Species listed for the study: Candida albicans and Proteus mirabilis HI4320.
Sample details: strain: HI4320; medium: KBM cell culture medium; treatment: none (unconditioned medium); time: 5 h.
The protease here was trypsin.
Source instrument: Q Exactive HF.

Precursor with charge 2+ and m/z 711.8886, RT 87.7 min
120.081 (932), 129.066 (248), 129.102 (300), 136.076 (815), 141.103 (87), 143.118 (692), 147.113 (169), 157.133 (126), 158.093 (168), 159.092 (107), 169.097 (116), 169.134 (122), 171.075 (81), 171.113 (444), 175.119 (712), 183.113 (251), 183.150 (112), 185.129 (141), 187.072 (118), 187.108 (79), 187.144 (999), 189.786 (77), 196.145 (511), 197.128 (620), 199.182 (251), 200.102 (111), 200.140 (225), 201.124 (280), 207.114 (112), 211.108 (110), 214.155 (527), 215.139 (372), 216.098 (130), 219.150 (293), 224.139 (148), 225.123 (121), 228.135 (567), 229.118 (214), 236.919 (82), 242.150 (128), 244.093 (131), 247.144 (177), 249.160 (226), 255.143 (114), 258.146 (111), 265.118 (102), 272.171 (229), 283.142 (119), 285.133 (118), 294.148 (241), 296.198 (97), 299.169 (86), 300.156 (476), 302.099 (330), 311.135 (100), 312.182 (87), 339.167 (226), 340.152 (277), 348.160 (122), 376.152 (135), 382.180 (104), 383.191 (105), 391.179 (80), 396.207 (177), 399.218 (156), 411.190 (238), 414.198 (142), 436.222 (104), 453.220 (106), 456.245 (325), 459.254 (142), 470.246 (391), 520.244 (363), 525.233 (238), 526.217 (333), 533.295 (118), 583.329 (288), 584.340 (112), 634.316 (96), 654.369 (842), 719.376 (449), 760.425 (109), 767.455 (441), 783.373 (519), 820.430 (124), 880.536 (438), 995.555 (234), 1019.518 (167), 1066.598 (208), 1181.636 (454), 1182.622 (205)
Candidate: QIDADLIAIASHR [secure, 99%]
Modified residues: none; Chemical formula: C61H103N19O20; Calculated monoisotopic mass: 1421.7627 Da; Error: -0.0 ppm; Species: Proteus mirabilis; Neutral mass: 1421.763 Da; Residues whose order the peaks leave open: Q1-I2
Peak identities:
m/z 158.093: y1-NH3
m/z 175.119: y1
m/z 214.155: a2
m/z 224.139: b2-H2O
m/z 225.123: b2-NH3
m/z 242.150: b2
m/z 300.156: IDA internal
m/z 302.099: DAD internal
m/z 312.182: y2
m/z 339.167: b3-H2O
m/z 340.152: b3-NH3
m/z 382.180: y3-NH3
m/z 399.218: y3
m/z 411.190: b4-NH3
m/z 453.220: y4-NH3
m/z 470.246: y4
m/z 525.233: b5-H2O
m/z 526.217: b5-NH3
m/z 583.329: y5
m/z 654.369: y6
m/z 767.455: y7
m/z 880.536: y8
m/z 995.555: y9
m/z 1066.598: y10
m/z 1181.636: y11